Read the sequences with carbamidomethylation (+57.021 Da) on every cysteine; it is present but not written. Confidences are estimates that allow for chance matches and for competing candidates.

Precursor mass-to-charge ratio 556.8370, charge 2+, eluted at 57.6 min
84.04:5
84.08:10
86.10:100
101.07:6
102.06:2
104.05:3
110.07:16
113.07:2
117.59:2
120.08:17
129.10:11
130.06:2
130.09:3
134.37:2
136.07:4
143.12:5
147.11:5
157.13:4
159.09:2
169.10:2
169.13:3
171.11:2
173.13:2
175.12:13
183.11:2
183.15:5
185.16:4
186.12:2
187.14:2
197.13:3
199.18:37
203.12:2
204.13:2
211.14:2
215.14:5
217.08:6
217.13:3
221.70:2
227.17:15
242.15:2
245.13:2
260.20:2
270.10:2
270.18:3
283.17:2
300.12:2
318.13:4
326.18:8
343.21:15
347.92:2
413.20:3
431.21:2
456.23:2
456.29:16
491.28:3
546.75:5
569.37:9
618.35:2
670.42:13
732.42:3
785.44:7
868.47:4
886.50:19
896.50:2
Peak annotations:
175.12 → y1 +R
343.21 → y3 +PA
456.29 → y4 +I
569.37 → y5 +I
670.42 → y6 +T
886.50 → y8 +TD
227.17 → b2 +LL
326.18 → y3-NH3
491.28 → y9-H2O(2+)
199.18 → a2
169.10 → internal PA
183.15 → internal IP-CO
187.14 → internal LT-CO
197.13 → internal LT-H2O
211.14 → internal IP
215.14 → internal LT
217.08 → internal TD
300.12 → internal TDT-H2O
318.13 → internal TDT
431.21 → internal LTDT
86.10 → imm. L/I
Proposed peptides: {"LLTDTIIPAR": 0.99}
PTMs: none
Elemental formula: C50H89N13O15
Theoretical neutral mass: 1111.6601 Da
Bond coverage: 6 of 9
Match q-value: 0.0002
Protein: histidine kinase (NITMOv2_4074, A0A0K2GHM6)
Location: 398-407
Species: Nitrospira moscoviensis
Order not fixed by the main ion series: T3-D4, P8-A9

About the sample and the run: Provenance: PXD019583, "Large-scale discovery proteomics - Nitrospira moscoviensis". organism=Nitrospira moscoviensis. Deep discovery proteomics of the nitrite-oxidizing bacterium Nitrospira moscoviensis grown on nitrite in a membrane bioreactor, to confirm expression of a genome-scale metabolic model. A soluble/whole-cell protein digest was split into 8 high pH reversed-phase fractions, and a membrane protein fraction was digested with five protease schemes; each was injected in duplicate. Experimental condition: run type: fraction series; strain: M-1; genome: NZ_CP011801.1; material: cells; medium: NOB mineral salts medium with nitrite; setting: membrane bioreactor, steady state; extract: soluble protein fraction, high pH reversed-phase fractionated; fraction: high pH fraction 6. Peptides were produced with trypsin as the protease. Spectra were acquired on Q Exactive.